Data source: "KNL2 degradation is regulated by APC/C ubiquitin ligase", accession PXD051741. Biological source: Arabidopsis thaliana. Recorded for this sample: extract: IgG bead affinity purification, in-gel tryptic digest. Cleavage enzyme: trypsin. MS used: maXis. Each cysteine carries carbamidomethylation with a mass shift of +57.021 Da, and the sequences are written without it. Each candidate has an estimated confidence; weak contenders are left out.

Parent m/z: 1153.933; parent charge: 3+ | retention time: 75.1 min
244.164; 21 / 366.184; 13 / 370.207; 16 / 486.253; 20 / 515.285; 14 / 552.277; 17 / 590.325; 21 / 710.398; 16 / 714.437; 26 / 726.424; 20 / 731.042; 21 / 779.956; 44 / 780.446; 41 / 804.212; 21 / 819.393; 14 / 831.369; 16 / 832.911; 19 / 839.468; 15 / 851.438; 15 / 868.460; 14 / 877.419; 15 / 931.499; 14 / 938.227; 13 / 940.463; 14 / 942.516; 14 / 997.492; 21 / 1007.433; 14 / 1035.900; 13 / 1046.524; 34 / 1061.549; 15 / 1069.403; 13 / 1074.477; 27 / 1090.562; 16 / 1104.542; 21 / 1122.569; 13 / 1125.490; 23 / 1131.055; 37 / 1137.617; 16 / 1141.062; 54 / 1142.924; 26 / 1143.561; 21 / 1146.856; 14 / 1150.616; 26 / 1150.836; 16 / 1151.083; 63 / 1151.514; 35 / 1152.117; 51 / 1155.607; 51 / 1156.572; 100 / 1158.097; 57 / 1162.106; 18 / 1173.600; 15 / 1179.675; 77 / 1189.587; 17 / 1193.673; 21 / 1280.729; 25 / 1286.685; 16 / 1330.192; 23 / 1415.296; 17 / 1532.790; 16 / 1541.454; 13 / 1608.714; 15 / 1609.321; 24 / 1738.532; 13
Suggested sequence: VEAVCGSQGWPDRLPDIIVSTPAALLNNIEPK
How sure: good, 90%
Also possible: none
Modifications: only the fixed ones | Intensity explained: 20% | Bonds covered: 8 of 31 | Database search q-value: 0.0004 | Neutral mass: 3458.777 Da | Order not shown by the fragments: V1-Q8, P11-I18, V19-S20, A23-E30, P31-K32
Ion assignments: 244.16 is y2; 831.37 is b8; 997.49 is b18(2+); 1074.48 is b10; 1090.56 is b20(2+); 1141.06 is b21(2+); 1179.68 is y11; 1189.59 is b22(2+); 1193.67 is y22(2+); 1280.73 is y12; 1286.69 is y23(2+)